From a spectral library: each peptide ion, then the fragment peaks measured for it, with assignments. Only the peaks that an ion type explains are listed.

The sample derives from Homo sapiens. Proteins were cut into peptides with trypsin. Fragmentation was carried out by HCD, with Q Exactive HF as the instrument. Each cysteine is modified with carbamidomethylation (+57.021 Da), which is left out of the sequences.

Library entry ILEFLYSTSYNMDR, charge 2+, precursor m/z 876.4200
102.055 6 immonium E
120.081 46 immonium F
136.076 32 immonium Y
175.119 36 y(1)
199.181 61 a(2)
215.139 6 int LE-CO
227.176 63 b(2)
233.165 12 int FL-CO
243.134 16 int LE
249.125 6 int EF-CO
261.159 14 int FL
277.118 16 int EF
356.217 36 b(3)
372.192 9 int LEF-H2O
390.201 32 int LEF
475.290 14 a(4)
485.279 7 b(4)-H2O
503.286 23 b(4)
698.294 15 y(5)
785.325 21 y(6)
973.402 75 y(8)
1136.470 100 y(9)
1249.549 31 y(10)
1396.622 31 y(11)
1525.658 21 y(12)
Certainty: 99%

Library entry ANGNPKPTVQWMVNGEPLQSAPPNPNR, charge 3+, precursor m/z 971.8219
159.092 25 immonium W
175.119 5 y(1)
183.150 8 int PL-CO
211.145 7 int PL
226.156 12 int PK
301.113 6 int NGE
309.156 6 int PPN
339.204 16 int PLQ
347.686 26 y(6)(2+)
357.151 6 b(4)
386.216 22 y(3)
426.235 5 int PTVQ
497.272 7 int PLQSA
504.266 4 b(10)(2+)
582.297 4 b(6)
595.819 10 y(11)(2+)
597.310 24 y(5)
651.383 4 int PKPTVQ
662.830 5 b(12)(2+)
677.342 6 y(6)-NH3
694.364 100 y(6)
765.404 15 y(7)
797.897 6 b(15)(2+)
798.396 6 b(15)(2+) 13C
852.436 30 y(8)
879.473 9 b(9)
963.471 5 y(9)-NH3
980.488 14 y(9)
1007.526 21 b(10)
1022.517 4 b(19)-H2O(2+)
1093.572 6 y(10)
1173.604 5 y(11)-NH3
1190.628 68 y(11)
1193.610 9 b(11)
1324.649 7 b(12)
1376.704 10 y(13)
1423.718 6 b(13)
1424.718 6 b(13) 13C
1490.738 14 y(14)
1491.738 15 y(14) 13C
1537.752 4 b(14)
1589.794 4 y(15)
1706.788 4 b(16)-NH3
1723.814 12 b(16)
1724.816 14 b(16) 13C
Certainty: 99%

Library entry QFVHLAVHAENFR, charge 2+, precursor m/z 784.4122
110.072 54 immonium H
120.081 40 immonium F
175.119 44 y(1)
248.140 21 a(2)
276.135 21 b(2)
495.237 29 b(4)-NH3
512.261 19 b(4)
597.314 36 y(10)(2+)
608.326 19 b(5)-NH3
773.367 47 y(6)
775.405 62 parent-H2O(2+)
775.902 86 parent-NH3(2+)
872.434 40 y(7)
943.475 100 y(8)
1056.555 60 y(9)
1193.614 41 y(10)
Certainty: 99%